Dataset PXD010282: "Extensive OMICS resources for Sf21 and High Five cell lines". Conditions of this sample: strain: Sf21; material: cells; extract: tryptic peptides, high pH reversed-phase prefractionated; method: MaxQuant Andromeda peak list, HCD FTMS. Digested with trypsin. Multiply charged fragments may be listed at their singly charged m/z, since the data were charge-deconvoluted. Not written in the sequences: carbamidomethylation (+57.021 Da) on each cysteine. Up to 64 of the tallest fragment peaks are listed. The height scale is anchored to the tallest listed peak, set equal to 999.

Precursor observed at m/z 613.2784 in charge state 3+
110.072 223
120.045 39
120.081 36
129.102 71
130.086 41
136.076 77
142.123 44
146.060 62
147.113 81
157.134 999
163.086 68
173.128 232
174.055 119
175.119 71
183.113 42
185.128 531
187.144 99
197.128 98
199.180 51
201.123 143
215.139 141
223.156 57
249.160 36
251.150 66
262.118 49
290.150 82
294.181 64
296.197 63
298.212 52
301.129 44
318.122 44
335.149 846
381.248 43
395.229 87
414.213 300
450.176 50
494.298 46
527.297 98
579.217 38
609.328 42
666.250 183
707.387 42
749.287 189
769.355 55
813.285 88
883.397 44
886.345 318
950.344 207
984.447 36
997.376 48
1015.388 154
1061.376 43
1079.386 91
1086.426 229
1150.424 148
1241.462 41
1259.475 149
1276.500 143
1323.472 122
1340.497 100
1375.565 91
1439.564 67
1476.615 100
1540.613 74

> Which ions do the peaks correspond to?
175.119: y1
335.149: y2
450.176: y3
579.217: y4
666.250: y5
813.285: y6
950.344: y7
1079.386: y8
1150.424: y9
1340.497: y10
1439.564: y11
1540.613: y12
185.128: b2
298.212: b3
318.122: y2-NH3
749.287: y6-CH4SO
886.345: y7-CH4SO
1015.388: y8-CH4SO
1061.376: y8-H2O
1086.426: y9-CH4SO
1276.500: y10-CH4SO
1323.472: y10-NH3
1375.565: y11-CH4SO
1476.615: y12-CH4SO
381.248: b4-H2O
157.134: a2
173.128: internal TV-CO
183.113: internal TV-H2O
187.144: internal LT-CO
197.128: internal LT-H2O
201.123: internal TV
215.139: internal LT
262.118: internal W[Trp->Kynurenin]A
290.150: internal VW[Trp->Kynurenin]
110.072: immonium H

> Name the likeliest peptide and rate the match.
ALLTVW[Trp->Kynurenin]AEHM[Oxidation]SEDCR
Certainty: 90%

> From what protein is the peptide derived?
Ribosomal protein L3 (LOC118273128, Q8WQI9, Spodoptera frugiperda), residues 101 to 115; the same sequence is also encoded elsewhere (other genes: 1).

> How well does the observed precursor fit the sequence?
Using the theoretical m/z of 613.2784, one obtains an error of -0.1 ppm.

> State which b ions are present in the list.
b2 and b3.

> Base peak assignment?
For m/z 157.134, the assignment is a2: the first 2 residues (AL), charge 1+, minus CO.